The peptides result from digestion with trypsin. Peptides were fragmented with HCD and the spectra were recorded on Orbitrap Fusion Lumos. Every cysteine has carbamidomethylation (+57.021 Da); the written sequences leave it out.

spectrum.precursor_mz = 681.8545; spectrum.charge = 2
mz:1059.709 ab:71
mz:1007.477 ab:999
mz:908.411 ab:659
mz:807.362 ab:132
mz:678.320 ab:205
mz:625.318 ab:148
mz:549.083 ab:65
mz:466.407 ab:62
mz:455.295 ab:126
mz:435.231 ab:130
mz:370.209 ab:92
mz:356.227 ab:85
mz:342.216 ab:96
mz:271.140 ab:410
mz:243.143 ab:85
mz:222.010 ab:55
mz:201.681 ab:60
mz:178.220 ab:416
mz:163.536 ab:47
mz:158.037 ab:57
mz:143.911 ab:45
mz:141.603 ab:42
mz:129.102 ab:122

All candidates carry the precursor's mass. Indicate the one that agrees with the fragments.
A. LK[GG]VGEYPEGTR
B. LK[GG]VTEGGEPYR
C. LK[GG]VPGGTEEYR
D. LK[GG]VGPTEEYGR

B, sequence LK[GG]VTEGGEPYR. Matched fragment ions of the b and y series: 5 for A, 8 for B, 5 for C and 5 for D.

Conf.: 99%
Peak annotations: 342.216 = K[GG]V internal, 356.227 = b2, 435.231 = y3, 455.295 = b3, 625.318 = y10²⁺, 678.320 = y6, 807.362 = y7, 908.411 = y8, 1007.477 = y9